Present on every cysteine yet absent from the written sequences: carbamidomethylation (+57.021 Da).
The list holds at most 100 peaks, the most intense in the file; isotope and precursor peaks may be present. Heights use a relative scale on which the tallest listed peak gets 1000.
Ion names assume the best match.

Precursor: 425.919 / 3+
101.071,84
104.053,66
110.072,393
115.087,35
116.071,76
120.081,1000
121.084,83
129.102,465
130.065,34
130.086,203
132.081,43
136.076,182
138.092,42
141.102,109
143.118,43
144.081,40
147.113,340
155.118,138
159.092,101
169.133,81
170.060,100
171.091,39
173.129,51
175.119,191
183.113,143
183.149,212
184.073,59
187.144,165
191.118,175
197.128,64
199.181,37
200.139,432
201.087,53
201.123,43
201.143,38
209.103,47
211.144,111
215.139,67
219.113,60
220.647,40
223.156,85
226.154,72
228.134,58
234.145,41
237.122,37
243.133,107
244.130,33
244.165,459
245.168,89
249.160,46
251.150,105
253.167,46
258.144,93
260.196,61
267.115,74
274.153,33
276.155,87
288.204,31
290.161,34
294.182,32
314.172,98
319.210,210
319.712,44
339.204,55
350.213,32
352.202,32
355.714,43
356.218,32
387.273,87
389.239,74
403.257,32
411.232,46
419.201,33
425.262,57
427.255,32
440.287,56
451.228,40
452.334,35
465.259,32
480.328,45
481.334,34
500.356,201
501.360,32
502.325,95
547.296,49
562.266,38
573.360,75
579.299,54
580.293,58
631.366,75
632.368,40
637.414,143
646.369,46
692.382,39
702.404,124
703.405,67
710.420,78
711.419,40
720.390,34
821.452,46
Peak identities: Q immonium (101.071); H immonium (110.072); y1-H2O (129.102); y1-NH3 (130.086); y1 (147.113); a2 (200.139); a2 isotope (201.143); b2 (228.134); y2 (260.196); int(AVE(+14.02)) (314.172); int(PLQ) (339.204); y9+++ (350.213); b6++ (352.202); y6++ (355.714); int(VE(+14.02)L) (356.218); y3 (403.257); y7-NH3++ (411.232); int(AVE(+14.02)L) (427.255); int(HAVE(+14.02)) (451.228); y4 (502.325); int(PLQHA) (547.296); y5 (573.360); int(PLQHAV) (646.369); y6 (710.420); y6 isotope (711.419); y7-NH3 (821.452)
Plausible peptides:
1. NLPLQHAVE(+14.02)LK: 90%
PTMs: methylation on E9
Molecular formula: C58H98N16O16
Matched intensity: 30%
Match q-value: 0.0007
Taxon: Neurospora crassa
Stretches of unproven order: N1-L2, P3-Q5

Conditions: The sample comes from Neurospora crassa. Sample details: strain: FGSC 2489; genotype: wild type; medium: Vogel's salts, pre-grown on 2% sucrose; treatment: glucomannodextrins; dose: 2 mM; time: 2 minute. Cleaved with trypsin. MS/MS acquired on Q Exactive.